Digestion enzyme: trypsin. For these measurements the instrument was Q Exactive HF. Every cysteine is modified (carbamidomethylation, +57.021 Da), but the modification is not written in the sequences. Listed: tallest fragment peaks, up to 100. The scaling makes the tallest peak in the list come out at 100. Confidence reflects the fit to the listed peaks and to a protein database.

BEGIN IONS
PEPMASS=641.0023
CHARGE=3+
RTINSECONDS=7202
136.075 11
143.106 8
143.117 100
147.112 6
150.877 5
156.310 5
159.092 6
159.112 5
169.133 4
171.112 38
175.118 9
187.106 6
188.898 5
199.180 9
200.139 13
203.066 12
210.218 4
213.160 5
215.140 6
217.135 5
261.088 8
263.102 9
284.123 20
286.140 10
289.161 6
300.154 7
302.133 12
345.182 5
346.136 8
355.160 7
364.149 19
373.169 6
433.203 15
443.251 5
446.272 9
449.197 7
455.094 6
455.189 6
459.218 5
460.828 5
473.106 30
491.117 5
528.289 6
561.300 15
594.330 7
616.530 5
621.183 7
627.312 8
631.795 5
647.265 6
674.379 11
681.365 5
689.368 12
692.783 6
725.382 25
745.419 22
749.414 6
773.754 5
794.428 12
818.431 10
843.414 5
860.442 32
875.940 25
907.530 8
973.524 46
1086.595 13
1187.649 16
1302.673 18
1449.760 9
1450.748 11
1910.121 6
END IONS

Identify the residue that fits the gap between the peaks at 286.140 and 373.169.
The step is 87.029; serine (S) has residue mass 87.032 and matches it.

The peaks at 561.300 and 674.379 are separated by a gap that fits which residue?
The match is leucine or isoleucine (L/I): gap 113.079, residue mass 113.084.

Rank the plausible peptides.
AVDSVFDTILDALKNGDK (99%)

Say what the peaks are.
147.112: y1, 433.203: y4, 561.300: y5, 674.379: y6, 745.419: y7, 860.442: y8, 973.524: y9, 1086.595: y10, 1187.649: y11, 594.330: y11(2+), 1302.673: y12, 1449.760: y13, 725.382: y13(2+), 818.431: y15(2+), 875.940: y16(2+), 171.112: b2, 286.140: b3, 373.169: b4, 302.133: y3-17, 843.414: y8-17, 355.160: b4-18, 143.117: a2, 159.112: SV-28 internal, 187.106: SV internal, 203.066: DS internal, 215.140: TI internal, 263.102: FD internal, 300.154: LDA internal, 346.136: FDT-18 internal, 364.149: FDT internal, 449.197: DSVF internal